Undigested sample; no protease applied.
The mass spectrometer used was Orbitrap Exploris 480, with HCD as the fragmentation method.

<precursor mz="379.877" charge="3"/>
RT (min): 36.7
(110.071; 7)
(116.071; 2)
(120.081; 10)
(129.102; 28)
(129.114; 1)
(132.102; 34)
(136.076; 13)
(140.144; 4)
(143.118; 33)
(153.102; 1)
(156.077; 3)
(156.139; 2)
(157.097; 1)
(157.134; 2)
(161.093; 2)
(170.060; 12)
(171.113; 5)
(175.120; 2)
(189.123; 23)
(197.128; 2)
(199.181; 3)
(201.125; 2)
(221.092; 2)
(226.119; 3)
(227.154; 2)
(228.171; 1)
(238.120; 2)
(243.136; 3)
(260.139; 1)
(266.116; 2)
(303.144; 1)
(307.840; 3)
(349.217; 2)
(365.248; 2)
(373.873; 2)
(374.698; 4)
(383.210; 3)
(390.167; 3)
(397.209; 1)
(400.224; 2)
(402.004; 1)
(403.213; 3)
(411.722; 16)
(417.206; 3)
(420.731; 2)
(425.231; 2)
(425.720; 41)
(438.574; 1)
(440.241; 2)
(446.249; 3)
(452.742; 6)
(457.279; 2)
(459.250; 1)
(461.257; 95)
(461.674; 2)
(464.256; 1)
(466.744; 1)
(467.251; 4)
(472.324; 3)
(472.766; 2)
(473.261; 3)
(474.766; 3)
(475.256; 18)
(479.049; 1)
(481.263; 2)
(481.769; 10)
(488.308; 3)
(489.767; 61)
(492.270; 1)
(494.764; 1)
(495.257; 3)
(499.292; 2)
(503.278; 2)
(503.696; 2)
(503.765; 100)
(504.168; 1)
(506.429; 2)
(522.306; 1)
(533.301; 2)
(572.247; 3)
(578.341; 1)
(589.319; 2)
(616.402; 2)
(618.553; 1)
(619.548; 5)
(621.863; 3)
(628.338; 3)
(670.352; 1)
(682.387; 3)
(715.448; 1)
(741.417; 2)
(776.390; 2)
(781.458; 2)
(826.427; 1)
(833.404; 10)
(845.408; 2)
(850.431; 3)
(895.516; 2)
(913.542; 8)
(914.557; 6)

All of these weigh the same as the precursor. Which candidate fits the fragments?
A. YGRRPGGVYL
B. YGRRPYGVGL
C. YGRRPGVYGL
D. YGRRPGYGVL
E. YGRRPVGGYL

The answer is B.

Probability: 0.99
Matched peaks:
129.114 immonium R
132.102 y1+
136.076 immonium Y
171.113 y2-H2O+
189.123 y2+
221.092 b2+
373.873 precursor-H2O+++
397.209 b6++
417.206 b7-NH3++
425.720 b7++
466.744 b8-NH3++
475.256 b8++
494.764 b9-H2O++
503.765 b9++
776.390 b6-NH3+
833.404 b7-NH3+
850.431 b7+